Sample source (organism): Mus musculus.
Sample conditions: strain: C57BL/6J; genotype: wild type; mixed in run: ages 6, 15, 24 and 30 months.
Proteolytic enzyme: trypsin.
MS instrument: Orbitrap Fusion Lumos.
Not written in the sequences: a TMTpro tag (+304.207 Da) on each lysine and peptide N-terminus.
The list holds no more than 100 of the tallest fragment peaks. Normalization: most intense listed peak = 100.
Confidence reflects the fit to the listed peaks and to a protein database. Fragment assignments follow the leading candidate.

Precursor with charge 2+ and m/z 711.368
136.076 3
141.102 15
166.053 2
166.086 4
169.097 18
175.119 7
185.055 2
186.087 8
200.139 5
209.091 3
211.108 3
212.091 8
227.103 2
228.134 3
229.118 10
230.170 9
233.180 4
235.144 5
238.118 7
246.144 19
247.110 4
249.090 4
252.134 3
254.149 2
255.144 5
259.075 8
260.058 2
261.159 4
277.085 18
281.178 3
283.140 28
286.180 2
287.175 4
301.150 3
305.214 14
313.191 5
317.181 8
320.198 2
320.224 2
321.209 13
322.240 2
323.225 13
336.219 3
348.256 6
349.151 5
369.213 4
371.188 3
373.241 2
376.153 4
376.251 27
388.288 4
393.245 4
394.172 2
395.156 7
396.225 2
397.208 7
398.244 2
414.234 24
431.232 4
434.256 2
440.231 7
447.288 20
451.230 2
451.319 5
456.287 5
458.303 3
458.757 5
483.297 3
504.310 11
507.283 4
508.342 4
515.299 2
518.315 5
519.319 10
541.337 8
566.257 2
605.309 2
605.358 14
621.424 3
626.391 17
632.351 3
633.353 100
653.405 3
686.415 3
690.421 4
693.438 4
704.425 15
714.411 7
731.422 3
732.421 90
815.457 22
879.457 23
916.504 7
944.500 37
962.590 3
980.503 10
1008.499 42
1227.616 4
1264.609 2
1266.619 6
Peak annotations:
* 246.144 = y2
* 317.181 = y3
* 414.234 = y4
* 376.251 = b1
* 447.288 = b2
* 504.310 = b3
* 633.353 = b4
* 732.421 = b5
* 879.457 = b6
* 1008.499 = b7
* 228.134 = y2-H2O
* 229.118 = y2-NH3
* 396.225 = y4-H2O
* 397.208 = y4-NH3
* 714.411 = b5-H2O
* 815.457 = b6-CH4SO
* 944.500 = b7-CH4SO
* 348.256 = a1
* 605.358 = a4
* 704.425 = a5
* 980.503 = a7
* 141.102 = int(PA-CO)
* 169.097 = int(PA)
* 186.087 = int(AN)
* 209.091 = int(EP-H2O)
* 227.103 = int(EP)
* 247.110 = int(VM[Oxidation])
* 249.090 = int(M[Oxidation]E-CO)
* 259.075 = int(M[Oxidation]E-H2O)
* 277.085 = int(M[Oxidation]E)
* 283.140 = int(PAN)
* 376.153 = int(EVM[Oxidation])
* 305.214 = intact tag
Call: AAGEVM[Oxidation]EPANL
Chance of being right: 99%
Alternatives: none in contention
Elemental formula: C54[13C]7H101N13[15N]2O21S; Calculated mass: 1420.7193 Da; Bonds covered: 9 of 10; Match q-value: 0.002; Protein's organism: Mus musculus; Measured neutral mass: 1420.721 Da; Cleavage: one end was not made by the enzyme